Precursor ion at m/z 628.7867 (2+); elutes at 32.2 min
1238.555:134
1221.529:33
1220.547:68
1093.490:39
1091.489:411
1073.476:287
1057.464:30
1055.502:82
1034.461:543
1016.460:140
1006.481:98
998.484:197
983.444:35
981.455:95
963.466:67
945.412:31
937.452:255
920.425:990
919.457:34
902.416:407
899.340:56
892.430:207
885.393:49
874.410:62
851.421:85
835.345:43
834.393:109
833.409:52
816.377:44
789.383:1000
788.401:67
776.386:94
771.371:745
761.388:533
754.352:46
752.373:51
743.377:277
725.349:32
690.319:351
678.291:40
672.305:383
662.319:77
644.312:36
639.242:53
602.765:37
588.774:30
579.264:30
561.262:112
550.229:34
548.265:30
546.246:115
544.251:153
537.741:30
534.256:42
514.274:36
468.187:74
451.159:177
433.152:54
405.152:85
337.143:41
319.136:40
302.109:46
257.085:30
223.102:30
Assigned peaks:
ion	m/z
y2 +GF	223.102
y3 +N	337.143
y4 +M	468.187
y7 +RQV	851.421
y8 +F	998.484
b5	690.319
b6 +V	789.383
b7 +M	920.425
b8 +N	1034.461
b9 +G	1091.489
b9^2	546.246
y3-18	319.136
y4-17	451.159
y5-17	550.229
y6-17	678.291
y7-17	834.393
y8-17	981.455
b4-18	544.251
b5-18	672.305
b6-18	771.371
b7-18	902.416
b8-18	1016.460
b9-18	1073.476
b9-17^2	537.741
a5	662.319
a6	761.388
a7	892.430
a8	1006.481
Best match: EEFRQVMNGF
Certainty: 0.99
Mods: none
Molecular formula: C55H81N15O17S
Calculated monoisotopic mass: 1255.5656 Da
Intensity explained: 76%
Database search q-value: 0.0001
Protein match: Procathepsin L (CTSL, P07711)
Residues: 86-95
Protein's organism: Homo sapiens
Measured neutral mass: 1255.559 Da

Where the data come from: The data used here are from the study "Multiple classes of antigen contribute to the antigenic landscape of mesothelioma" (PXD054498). Species: Homo sapiens. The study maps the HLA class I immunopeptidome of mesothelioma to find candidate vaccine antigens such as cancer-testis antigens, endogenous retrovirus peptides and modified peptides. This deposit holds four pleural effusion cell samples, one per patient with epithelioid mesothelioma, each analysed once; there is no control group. Conditions of this sample: material: pleural effusion cells; clinical group: epithelioid malignant pleural mesothelioma; extract: HLA class I peptides (W6/32 immunoprecipitation). The peptides were not produced by a protease digestion step. Run on Bruker Daltonics timsTOF series.